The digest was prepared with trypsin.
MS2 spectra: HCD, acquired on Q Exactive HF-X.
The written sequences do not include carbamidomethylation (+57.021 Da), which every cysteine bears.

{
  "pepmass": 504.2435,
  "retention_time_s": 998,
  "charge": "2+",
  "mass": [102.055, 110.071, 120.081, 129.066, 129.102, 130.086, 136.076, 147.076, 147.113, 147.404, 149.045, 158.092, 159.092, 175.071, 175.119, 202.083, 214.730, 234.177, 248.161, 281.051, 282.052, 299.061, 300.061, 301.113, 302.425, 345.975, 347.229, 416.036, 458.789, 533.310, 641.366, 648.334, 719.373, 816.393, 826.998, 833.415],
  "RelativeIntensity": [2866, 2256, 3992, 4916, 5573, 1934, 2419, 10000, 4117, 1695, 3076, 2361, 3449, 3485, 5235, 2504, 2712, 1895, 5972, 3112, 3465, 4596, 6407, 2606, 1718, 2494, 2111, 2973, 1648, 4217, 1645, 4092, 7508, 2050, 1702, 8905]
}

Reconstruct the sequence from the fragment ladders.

Precursor at m/z 504.2435 and 2+, hence neutral mass 1006.472 Da.

y ions: C-terminus first, starting mass water plus a proton (19.018):
y1 147.113: +128.095 = K
y2 248.161: +101.048 = T
y3 347.229: +99.068 = V
y4 533.310: +186.081 = W
y5 648.334: +115.024 = D
y6 719.373: +71.039 = A
y7 833.415: +114.042 = N
Gap between the last y ion and the whole peptide (MH+): 174.06 = a gap consistent with S + S

Result: <174.06>NADWVTK, incomplete where a mass is shown.

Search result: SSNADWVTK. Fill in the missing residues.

- SS: calculated 174.064, observed 174.06
Whole peptide: calculated 1006.472 Da, measured 1006.472.

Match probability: 99%
Labelled peaks:
mz,ion
147.113,y1
248.161,y2
347.229,y3
533.310,y4
648.334,y5
719.373,y6
833.415,y7
175.071,b2
129.102,y1-H2O
130.086,y1-NH3
816.393,y7-NH3
147.076,a2
202.083,internal SN
301.113,internal NAD
159.092,imm W